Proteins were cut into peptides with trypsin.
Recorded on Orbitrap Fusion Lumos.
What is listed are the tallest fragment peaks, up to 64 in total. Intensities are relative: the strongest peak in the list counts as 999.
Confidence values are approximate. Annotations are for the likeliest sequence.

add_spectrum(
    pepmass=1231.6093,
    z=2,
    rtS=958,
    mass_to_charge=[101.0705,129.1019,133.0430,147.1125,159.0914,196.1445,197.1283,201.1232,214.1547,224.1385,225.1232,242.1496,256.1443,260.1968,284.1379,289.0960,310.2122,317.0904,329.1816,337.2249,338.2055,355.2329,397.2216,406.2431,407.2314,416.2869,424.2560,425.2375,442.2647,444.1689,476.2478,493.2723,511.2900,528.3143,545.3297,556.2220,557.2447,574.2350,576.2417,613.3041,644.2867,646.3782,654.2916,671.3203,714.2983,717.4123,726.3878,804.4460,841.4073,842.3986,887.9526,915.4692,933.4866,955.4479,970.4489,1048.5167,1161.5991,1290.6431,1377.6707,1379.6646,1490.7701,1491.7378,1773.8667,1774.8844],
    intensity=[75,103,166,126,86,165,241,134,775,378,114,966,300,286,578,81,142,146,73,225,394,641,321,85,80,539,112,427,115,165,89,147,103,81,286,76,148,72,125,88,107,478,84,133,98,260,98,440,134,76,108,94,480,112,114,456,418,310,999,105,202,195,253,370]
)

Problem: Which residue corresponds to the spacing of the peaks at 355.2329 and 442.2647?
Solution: Taking the difference yields 87.0318, in agreement with serine (S), residue mass 87.0320.

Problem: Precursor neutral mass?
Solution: Applying (m/z − 1.00728) × 2 yields 2461.204 Da.

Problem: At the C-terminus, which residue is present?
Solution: K, that is, lysine.

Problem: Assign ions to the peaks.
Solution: 147.11 (y(1) +K); 260.20 (y(2) +I); 416.29 (y(4) +GV); 545.33 (y(5) +E); 646.38 (y(6) +T); 717.41 (y(7) +A); 804.45 (y(8) +S); 933.49 (y(9) +E); 1048.52 (y(10) +D); 1161.60 (y(11) +L); 1290.64 (y(12) +E); 1377.67 (y(13) +S); 1490.77 (y(14) +L); 242.15 (b(2) +QL); 355.23 (b(3) +I); 442.26 (b(4) +S); 129.10 (y(1)-18); 915.47 (y(9)-18); 224.14 (b(2)-18); 225.12 (b(2)-17); 337.22 (b(3)-18); 338.21 (b(3)-17); 424.26 (b(4)-18); 425.24 (b(4)-17); 511.29 (b(5)-18); 671.32 (b(6)-18); 101.07 (a(1)); 214.15 (a(2)); 201.12 (int IS); 256.14 (int PW-28); 284.14 (int PW); 397.22 (int PWL); 444.17 (int C(cam)PW); 133.04 (C(cam) immonium); 159.09 (W immonium)

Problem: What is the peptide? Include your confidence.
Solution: QLISSC(cam)PWLSELDESATEGVIK, secure

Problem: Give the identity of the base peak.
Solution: It is y(13) at m/z 1377.6707: the last 13 residues (SELDESATEGVIK), charge 1+.

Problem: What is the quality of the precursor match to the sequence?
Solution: theoretical_mz=1231.6096; error=-0.2 ppm.

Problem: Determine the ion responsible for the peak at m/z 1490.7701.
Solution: The ion at m/z 1490.7701 is y(14), corresponding to the last 14 residues (LSELDESATEGVIK), charge 1+.